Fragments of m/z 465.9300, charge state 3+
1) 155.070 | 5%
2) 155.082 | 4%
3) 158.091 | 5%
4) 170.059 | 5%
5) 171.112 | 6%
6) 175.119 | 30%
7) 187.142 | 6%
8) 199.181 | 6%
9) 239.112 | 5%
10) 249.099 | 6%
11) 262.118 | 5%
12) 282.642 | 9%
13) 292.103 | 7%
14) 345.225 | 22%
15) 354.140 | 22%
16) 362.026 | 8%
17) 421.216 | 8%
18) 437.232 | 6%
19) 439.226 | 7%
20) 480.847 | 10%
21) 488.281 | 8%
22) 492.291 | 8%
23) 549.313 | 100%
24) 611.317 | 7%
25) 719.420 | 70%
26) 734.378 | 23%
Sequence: HTDLPIGIGFGIR
Probability: 99%
Other contenders: none in contention
Modifications: none
Monoisotopic mass: 1394.7670 Da
Precursor error: +0.8 ppm
Bonds covered: 9 of 12
Protein match: Tryptophan synthase alpha chain (trpA, P07344)
Protein's organism: Pseudomonas aeruginosa
Observed mass: 1394.768 Da
Ions assigned: y1-NH3+ = 158.091 | int(IG) = 171.112 | y1+ = 175.119 | b2+ = 239.112 | int(GFG) = 262.118 | b5++ = 282.642 | y3+ = 345.225 | b3+ = 354.140 | y4+ = 492.291 | y5+ = 549.313 | y7+ = 719.420 | b7+ = 734.378

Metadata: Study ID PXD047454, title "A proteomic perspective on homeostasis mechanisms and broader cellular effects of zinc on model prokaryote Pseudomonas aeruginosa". The sample originates from Pseudomonas aeruginosa PAO1. Sample conditions: material: cells; medium: M9 minimal medium; time: 16 h (mid-log phase). The protease here was trypsin. Spectra from Q Exactive.